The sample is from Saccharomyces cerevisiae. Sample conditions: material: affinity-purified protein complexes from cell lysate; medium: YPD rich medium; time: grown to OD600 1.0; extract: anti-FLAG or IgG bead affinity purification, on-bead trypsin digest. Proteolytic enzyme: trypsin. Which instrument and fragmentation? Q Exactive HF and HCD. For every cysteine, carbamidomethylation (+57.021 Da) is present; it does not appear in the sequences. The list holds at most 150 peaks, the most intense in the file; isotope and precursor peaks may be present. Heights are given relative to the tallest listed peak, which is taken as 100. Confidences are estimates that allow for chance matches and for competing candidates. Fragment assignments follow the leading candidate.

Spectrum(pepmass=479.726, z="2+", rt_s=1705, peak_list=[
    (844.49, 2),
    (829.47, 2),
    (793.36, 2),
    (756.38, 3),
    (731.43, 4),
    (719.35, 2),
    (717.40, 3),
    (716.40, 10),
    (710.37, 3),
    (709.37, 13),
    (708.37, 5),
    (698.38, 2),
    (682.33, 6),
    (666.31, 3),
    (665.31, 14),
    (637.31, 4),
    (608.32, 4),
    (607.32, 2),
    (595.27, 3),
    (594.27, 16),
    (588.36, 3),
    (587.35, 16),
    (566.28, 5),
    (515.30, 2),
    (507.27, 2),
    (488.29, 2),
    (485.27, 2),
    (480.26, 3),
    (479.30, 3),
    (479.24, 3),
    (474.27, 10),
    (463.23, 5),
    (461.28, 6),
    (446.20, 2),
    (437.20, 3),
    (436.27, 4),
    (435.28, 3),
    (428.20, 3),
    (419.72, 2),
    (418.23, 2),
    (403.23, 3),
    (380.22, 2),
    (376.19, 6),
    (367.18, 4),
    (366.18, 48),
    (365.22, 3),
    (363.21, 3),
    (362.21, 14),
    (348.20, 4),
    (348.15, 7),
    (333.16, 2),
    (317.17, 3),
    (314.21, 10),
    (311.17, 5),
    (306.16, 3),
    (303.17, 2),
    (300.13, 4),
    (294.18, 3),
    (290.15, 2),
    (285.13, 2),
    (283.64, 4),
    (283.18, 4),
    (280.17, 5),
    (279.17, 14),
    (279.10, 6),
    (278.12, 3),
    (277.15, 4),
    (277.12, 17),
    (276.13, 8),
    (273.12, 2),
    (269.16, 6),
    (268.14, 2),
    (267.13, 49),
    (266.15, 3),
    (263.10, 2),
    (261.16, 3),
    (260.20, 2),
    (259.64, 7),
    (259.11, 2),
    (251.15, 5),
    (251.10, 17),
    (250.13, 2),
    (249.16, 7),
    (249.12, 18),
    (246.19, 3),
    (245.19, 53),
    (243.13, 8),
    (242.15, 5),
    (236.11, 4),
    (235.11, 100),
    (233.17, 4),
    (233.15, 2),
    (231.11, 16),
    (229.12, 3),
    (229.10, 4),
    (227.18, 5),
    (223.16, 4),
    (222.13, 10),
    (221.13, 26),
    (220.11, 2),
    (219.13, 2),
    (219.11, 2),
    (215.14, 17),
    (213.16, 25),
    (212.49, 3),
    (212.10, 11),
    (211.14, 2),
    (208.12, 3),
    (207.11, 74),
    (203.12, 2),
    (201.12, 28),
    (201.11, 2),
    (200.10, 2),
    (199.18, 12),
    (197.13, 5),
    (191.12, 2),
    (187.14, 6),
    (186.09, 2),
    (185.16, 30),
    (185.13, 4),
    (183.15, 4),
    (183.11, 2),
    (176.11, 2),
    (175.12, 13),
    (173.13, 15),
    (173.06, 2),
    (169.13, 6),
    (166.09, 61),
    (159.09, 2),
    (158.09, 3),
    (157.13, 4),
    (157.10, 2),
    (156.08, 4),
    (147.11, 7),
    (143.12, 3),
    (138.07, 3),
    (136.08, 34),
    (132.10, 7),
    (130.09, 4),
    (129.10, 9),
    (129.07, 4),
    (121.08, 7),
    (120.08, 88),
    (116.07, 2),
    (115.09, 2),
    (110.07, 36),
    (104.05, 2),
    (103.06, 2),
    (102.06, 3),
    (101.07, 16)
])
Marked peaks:
166.09 → y1 +F
229.12 → b2 +DL
366.18 → b3 +H
463.23 → b4 +P
594.27 → b5 +M
665.31 → b6 +A
333.16 → b6^2+
793.36 → b7 +Q
276.13 → y2-H2O
277.12 → y2-NH3
348.15 → y3-NH3
201.12 → a2
566.28 → a5
637.31 → a6
428.20 → int. PMAQ
437.20 → int. HPMA
479.24 → int. LHPM
101.07 → immonium Q
104.05 → immonium M
110.07 → immonium H
120.08 → immonium F
121.08 → immonium F 13C
367.18 → b3 13C
595.27 → b5 13C
666.31 → b6 13C
Best hit: DLHPMAQF
Conf.: 98%
Modified residues: none | Chemical formula: C43H63N11O12S | Monoisotopic mass: 957.4378 Da | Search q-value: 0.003 | Neutral mass: 957.437 Da | Peptide ends: one end was not made by the enzyme